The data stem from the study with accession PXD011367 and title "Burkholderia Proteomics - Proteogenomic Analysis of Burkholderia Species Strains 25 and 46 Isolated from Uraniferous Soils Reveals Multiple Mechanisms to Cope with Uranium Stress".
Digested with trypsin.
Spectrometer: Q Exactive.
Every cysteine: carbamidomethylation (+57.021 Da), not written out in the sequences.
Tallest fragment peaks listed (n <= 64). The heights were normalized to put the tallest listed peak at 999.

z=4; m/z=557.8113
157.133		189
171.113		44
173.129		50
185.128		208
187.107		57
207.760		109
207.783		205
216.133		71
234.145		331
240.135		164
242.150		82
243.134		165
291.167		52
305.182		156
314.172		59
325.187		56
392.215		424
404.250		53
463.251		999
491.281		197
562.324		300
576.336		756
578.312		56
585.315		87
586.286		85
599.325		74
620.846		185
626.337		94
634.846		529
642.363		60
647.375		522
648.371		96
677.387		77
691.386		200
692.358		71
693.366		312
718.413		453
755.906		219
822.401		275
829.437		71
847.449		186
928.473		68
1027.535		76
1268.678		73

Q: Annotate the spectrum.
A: int AL-CO at 157.133 | int LG at 171.113 | int AL at 185.128 | y2-H2O at 216.133 | y2 at 234.145 | b2-H2O at 240.135 | int LGA at 242.150 | int LE at 243.134 | y3 at 305.182 | int DVV at 314.172 | y4 at 392.215 | y5 at 463.251 | y6 at 576.336 | b5 at 586.286 | b11(2+) at 599.325 | b12-NH3(2+) at 626.337 | b12(2+) at 634.846 | y14-NH3(2+) at 642.363 | y7 at 647.375 | b13(2+) at 691.386 | y8 at 718.413 | b14(2+) at 755.906 | y9-H2O at 829.437 | y9 at 847.449 | b8 at 928.473 | b9 at 1027.535 | b12 at 1268.678

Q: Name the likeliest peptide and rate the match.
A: EKNVDKDVVLGALEAALASASK, probability 99%